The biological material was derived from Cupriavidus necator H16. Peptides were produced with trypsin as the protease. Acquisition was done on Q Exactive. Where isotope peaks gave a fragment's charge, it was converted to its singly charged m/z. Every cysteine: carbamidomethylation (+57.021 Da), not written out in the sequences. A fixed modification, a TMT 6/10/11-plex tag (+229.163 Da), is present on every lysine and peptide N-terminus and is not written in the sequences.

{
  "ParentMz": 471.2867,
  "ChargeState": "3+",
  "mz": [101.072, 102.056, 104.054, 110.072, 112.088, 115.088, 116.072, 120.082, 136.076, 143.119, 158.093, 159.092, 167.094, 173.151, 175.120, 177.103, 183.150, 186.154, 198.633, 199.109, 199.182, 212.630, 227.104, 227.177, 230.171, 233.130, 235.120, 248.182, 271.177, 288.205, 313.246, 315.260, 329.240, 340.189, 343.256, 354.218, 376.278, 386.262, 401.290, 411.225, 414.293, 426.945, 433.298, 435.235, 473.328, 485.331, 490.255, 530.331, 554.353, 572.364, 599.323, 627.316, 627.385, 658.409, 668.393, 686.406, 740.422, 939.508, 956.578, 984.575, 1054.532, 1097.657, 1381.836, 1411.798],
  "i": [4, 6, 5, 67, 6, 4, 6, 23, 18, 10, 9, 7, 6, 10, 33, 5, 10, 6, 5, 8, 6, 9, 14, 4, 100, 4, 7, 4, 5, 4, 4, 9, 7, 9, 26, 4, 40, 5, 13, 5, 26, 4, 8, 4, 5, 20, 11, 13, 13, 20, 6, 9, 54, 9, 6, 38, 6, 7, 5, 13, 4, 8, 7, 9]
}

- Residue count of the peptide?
  Residues: 11.

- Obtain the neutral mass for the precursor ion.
  Subtract 1.00728 from the m/z and multiply the result by 3: 1410.838 Da.

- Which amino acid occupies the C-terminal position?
  Arginine, written R.

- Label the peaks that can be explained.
  y1 +R 175.120; y2 +I 288.205; y3 +L 401.290; y4 +E 530.331; y5 +P 627.385; b1 +L 343.256; b2 +A 414.293; b3 +A 485.331; b4 +S 572.364; b5 +N 686.406; y1-NH3 158.093; y2-NH3 271.177; b4-H2O 554.353; b5-H2O 668.393; a1 315.260; a5 658.409; internal PEL 340.189; Imm-E 102.056; Imm-R-NH3 112.088; tag ion 230.171

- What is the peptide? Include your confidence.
  #1 LAASNVPELIR (prob. 0.99)

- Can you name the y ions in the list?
  y1, y2, y3, y4 and y5.

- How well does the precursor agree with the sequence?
  -1.0 ppm, based on a calculated m/z of 471.2872.